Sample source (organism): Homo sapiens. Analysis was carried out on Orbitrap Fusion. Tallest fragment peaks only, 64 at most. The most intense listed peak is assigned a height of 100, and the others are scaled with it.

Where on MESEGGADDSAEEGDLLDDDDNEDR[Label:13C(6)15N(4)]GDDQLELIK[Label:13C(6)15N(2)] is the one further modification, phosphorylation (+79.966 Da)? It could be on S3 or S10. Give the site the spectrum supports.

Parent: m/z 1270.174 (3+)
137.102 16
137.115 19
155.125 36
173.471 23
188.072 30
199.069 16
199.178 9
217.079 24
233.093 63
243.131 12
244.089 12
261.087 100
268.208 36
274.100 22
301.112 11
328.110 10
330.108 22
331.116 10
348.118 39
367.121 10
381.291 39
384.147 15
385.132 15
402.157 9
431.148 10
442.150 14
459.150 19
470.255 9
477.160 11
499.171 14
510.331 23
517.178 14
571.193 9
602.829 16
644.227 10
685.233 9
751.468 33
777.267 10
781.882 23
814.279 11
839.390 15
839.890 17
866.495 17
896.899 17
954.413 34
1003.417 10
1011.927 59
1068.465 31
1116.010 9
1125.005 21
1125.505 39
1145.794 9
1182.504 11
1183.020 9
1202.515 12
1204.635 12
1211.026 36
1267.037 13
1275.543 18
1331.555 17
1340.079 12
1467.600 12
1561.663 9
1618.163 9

The site turns out to be S10: MESEGGADDS[Phospho]AEEGDLLDDDDNEDR[Label:13C(6)15N(4)]GDDQLELIK[Label:13C(6)15N(2)]. Putting the modification on S10 matches b3 at 348.118, b4 at 477.160 and b8 at 777.267; putting it on S3 does not.

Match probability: 99%
Peak labels: 137.115 y1-H2O; 155.125 y1; 199.069 internal ES-H2O; 217.079 internal ES; 233.093 a2; 243.131 internal LE; 244.089 internal NE; 261.087 b2; 268.208 y2; 274.100 internal SEG; 301.112 internal GGAD; 330.108 b3-H2O; 331.116 internal SEGG; 348.118 b3; 381.291 y3; 459.150 b4-H2O; 477.160 b4; 510.331 y4; 602.829 y10^2+; 644.227 b7-H2O; 751.468 y6; 777.267 b8; 781.882 y13^2+; 839.390 y14^2+; 839.890 y14^2+ iso1; 866.495 y7; 896.899 y15^2+; 954.413 y16^2+; 1003.417 y17-NH3^2+; 1011.927 y17^2+; 1068.465 y18^2+; 1116.010 y19-H2O^2+; 1125.005 y19^2+; 1125.505 y19^2+ iso1; 1182.504 y20^2+; 1183.020 y20^2+ iso1; 1202.515 y21-NH3^2+; 1204.635 y10; 1211.026 y21^2+; 1267.037 y22-NH3^2+; 1275.543 y22^2+; 1331.555 y23-NH3^2+; 1340.079 y23^2+; 1467.600 y26-H3PO4^2+